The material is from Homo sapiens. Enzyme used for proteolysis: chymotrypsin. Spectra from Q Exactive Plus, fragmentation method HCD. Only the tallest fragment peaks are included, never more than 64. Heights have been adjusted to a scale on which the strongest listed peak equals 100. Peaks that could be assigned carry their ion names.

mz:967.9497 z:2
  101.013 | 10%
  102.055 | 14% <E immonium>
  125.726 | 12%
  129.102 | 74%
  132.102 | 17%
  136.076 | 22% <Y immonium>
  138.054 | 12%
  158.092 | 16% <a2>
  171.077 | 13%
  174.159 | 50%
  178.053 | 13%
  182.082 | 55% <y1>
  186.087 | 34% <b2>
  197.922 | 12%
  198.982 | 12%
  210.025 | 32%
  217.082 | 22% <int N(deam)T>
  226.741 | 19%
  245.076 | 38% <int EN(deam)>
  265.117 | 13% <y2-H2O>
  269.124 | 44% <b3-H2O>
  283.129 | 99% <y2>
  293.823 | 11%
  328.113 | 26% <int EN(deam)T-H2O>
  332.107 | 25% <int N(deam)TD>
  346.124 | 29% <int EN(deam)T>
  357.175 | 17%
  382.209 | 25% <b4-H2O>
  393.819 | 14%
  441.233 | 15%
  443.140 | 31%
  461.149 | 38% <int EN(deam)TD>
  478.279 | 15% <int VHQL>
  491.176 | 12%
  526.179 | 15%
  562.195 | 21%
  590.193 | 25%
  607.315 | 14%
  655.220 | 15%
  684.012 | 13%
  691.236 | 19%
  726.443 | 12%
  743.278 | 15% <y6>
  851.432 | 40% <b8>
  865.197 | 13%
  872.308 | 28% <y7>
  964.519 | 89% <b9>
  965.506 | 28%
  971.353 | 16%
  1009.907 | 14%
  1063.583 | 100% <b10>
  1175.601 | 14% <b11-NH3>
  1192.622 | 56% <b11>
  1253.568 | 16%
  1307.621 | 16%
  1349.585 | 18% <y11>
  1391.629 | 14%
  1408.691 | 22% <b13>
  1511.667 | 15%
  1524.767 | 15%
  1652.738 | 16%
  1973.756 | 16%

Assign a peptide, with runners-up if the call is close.
NATLSVHQLVEN(deam)TDETY
P(correct): 90%
Lower-ranked matches: none found

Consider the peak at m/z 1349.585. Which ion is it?
The signal at m/z 1349.585 corresponds to y11, namely the last 11 residues (HQLVENTDETY), charge 1+.